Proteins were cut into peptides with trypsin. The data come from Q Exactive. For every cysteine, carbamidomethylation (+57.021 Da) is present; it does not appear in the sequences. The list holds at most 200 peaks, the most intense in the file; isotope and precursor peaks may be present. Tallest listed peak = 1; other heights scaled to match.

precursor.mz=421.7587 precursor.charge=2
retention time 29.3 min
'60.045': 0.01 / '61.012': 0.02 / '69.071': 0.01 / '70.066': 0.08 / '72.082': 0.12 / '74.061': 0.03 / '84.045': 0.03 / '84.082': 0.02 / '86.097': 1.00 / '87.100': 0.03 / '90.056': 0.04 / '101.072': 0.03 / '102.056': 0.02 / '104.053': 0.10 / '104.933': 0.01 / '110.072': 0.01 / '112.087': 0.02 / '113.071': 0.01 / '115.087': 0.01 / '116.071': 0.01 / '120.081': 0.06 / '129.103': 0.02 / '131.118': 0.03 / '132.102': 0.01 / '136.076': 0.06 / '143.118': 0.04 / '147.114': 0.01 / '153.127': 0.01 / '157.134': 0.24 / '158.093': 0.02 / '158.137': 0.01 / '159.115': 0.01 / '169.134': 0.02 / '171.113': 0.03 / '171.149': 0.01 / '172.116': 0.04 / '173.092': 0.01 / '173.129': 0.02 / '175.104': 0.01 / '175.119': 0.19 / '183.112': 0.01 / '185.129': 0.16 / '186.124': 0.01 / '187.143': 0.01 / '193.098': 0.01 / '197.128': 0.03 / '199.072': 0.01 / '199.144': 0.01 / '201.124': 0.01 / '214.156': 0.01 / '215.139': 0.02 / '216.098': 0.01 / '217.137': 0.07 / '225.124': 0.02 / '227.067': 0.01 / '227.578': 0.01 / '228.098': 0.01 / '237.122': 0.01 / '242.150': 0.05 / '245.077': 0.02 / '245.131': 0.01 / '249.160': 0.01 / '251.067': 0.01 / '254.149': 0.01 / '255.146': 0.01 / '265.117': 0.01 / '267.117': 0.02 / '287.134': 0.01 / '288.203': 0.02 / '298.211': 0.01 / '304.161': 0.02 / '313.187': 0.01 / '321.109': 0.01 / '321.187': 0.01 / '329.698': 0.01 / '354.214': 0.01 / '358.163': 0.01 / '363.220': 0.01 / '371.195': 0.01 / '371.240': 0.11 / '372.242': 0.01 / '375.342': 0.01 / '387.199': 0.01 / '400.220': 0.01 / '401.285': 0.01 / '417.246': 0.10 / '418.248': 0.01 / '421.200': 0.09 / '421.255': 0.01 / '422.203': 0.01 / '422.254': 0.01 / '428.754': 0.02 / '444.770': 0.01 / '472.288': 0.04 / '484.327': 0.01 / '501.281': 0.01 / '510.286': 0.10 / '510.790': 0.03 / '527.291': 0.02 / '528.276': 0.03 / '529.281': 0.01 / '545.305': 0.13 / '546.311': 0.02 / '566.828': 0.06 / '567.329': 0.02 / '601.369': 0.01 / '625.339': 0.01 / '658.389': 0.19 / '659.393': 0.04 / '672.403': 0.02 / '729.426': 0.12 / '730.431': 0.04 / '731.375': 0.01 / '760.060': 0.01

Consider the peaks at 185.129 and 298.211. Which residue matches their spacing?
The distance between the peaks is 113.082, which fits the residue mass of leucine or isoleucine (L/I), 113.084.

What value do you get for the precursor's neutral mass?
841.503 Da, where the mass equals 2 times (m/z − 1.00728).

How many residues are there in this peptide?
Length: 7 residues.

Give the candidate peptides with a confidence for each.
* LALQLER - 0.99

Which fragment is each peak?
y1 (175.119) | y2 (304.161) | y3 (417.246) | y4 (545.305) | y5 (658.389) | y5²⁺ (329.698) | y6 (729.426) | b2 (185.129) | b3 (298.211) | y1-NH3 (158.093) | y2-NH3 (287.134) | y3-NH3 (400.220) | y4-H2O (527.291) | y4-NH3 (528.276) | y5-NH3²⁺ (321.187) | a2 (157.134) | int LQ-CO (214.156) | int LQ (242.150) | int ALQ (313.187) | int QLE (371.195) | imm(E-H2O) (84.045) | imm(L/I) (86.097) | imm(Q) (101.072) | imm(E) (102.056) | imm(R-NH3) (112.087) | imm(L/I) isotope (87.100) | a2 isotope (158.137) | y3 isotope (418.248) | y4-NH3 isotope (529.281) | y4 isotope (546.311) | y5 isotope (659.393) | y6 isotope (730.431)

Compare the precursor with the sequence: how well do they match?
Using the theoretical m/z of 421.7584, one obtains an error of +0.8 ppm.

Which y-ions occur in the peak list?
y1, y2, y3, y4, y5 and y6.

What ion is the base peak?
The peak at m/z 86.097 is the ion imm(L/I), which here means the immonium ion of leucine or isoleucine.